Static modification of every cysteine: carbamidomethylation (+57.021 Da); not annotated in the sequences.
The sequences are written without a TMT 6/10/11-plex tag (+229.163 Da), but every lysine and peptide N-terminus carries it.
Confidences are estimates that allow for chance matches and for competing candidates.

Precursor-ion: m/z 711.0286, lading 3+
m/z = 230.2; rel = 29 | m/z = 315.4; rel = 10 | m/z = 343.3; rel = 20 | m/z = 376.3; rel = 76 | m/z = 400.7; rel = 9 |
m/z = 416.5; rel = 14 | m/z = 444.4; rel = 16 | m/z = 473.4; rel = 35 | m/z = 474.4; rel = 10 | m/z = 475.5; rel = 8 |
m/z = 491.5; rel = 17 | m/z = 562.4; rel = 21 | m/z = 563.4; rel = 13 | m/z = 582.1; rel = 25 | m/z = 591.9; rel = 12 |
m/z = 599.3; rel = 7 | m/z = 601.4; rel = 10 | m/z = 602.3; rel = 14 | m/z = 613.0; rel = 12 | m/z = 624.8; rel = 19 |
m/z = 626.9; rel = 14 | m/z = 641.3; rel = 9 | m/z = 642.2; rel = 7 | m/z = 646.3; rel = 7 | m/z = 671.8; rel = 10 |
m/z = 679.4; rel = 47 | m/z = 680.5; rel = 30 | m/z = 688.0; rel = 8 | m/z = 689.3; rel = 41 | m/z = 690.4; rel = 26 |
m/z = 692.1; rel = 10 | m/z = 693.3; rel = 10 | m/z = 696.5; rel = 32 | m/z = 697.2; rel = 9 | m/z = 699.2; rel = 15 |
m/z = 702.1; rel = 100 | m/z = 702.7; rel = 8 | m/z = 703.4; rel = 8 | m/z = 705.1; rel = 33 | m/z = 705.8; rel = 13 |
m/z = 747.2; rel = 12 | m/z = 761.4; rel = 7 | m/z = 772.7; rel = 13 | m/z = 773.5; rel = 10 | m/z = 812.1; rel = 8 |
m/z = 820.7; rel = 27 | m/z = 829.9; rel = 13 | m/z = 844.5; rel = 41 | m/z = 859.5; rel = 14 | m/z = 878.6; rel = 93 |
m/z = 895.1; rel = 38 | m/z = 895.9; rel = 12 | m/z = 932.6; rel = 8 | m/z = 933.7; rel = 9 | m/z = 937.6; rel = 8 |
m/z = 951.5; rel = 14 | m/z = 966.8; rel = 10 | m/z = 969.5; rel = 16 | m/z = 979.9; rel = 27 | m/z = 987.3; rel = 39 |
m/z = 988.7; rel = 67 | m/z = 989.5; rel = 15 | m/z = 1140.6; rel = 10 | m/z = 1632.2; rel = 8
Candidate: LTPTTPESSSTGTEDK + a sodium ion in place of a proton (+21.982 Da) (site open)
Reliability: 90%
Other contenders: none in contention
Protein: Sequestosome-1 (Sqstm1, Q64337); Location: 268-283; Taxon: Mus musculus; Measured neutral mass: 2130.064 Da
Fragment assignments:
376.3 → y1
491.5 → y2
400.7 → y5^2
582.1 → y9^2
646.3 → y10^2
844.5 → y14^2
895.1 → y15^2
343.3 → b1
444.4 → b2
969.5 → b7
878.6 → b15^2
951.5 → b7-18
812.1 → b14-18^2
315.4 → a1
705.1 → p-18^3

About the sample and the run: The sample originates from Mus musculus. Conditions of this sample: strain: Diversity Outbred; material: heart; mixed in run: 10 mice of ages 6, 12 and 18 months, both sexes. The peptides result from digestion with trypsin. Instrument = Orbitrap Fusion; fragmentation = CID. Fragment tolerance: 0.5 m/z.